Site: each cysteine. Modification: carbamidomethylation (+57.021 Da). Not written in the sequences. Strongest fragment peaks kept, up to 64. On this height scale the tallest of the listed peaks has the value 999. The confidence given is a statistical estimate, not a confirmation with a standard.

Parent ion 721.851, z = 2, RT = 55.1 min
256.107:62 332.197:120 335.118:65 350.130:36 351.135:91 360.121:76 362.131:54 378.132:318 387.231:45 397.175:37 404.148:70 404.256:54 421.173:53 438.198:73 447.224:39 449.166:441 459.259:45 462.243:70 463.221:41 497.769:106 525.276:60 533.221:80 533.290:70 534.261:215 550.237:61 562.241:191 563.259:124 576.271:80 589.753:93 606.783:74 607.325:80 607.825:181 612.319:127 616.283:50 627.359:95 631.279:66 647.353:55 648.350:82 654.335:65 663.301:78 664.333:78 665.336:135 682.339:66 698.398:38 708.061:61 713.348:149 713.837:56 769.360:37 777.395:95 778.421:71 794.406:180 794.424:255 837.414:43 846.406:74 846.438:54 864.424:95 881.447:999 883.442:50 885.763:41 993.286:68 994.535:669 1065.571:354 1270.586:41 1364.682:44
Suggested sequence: N[+0.9840]DFALSFNETKR
Conf.: confident
Competing matches: -
Elemental formula: C63H95N17O22
Calculated mass: 1441.6838 Da
Bond coverage: 7 of 11
Organism: Flavobacterium johnsoniae
Neutral mass: 1441.687 Da
Residues whose order the peaks leave open: D2-F3, N8-E9, T10-R12
Fragment assignments: y7 = 881.447 | y8 = 994.535 | b4 = 449.166 | y9 = 1065.571 | b3 = 378.132 | y6 = 794.424 | b5 = 562.241 | parent-NH3(2+) = 713.348 | int. FAL = 332.197 | y8(2+) = 497.769 | y6-NH3 = 777.395 | y7-NH3 = 864.424 | y11(2+) = 664.333 | b3-H2O = 360.121 | y9(2+) = 533.290 | b6-H2O = 631.279 | y5 = 647.353 | y3 = 404.256 | a4 = 421.173 | y3-NH3 = 387.231 | int. DFAL = 447.224 | a3 = 350.130

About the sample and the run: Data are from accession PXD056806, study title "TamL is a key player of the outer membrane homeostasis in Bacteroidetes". Sample: Flavobacterium johnsoniae. Recorded for this sample: medium: CYE medium. Protein digestion was performed with trypsin. Instrument of acquisition: timsTOF Pro.